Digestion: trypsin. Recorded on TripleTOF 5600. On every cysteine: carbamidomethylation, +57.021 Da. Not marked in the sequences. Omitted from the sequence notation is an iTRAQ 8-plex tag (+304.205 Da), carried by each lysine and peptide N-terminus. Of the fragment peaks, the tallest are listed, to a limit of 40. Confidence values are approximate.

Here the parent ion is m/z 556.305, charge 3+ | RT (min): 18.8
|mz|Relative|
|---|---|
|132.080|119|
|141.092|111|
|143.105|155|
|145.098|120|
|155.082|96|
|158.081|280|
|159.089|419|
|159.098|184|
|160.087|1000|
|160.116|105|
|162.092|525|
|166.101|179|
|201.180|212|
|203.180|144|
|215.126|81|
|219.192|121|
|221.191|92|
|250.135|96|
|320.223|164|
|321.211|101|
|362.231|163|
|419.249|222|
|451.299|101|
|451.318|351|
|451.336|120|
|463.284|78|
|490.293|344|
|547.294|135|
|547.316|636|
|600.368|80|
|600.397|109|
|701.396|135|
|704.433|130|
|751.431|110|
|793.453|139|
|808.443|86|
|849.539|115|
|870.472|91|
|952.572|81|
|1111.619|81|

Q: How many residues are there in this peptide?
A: 13 residues.

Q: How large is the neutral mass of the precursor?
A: Result 1665.893 Da; calc: (m/z − 1.00728) × 3.

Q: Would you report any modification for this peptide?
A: No, none.

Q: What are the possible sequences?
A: GGAGPGGTGGGWK
P(correct): 99%

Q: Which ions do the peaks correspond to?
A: 547.316 b4 | 159.089 imm. W | 451.318 y1 | 490.293 b3 | 419.249 b2 | 362.231 b1 | 701.396 b6 | 751.431 y4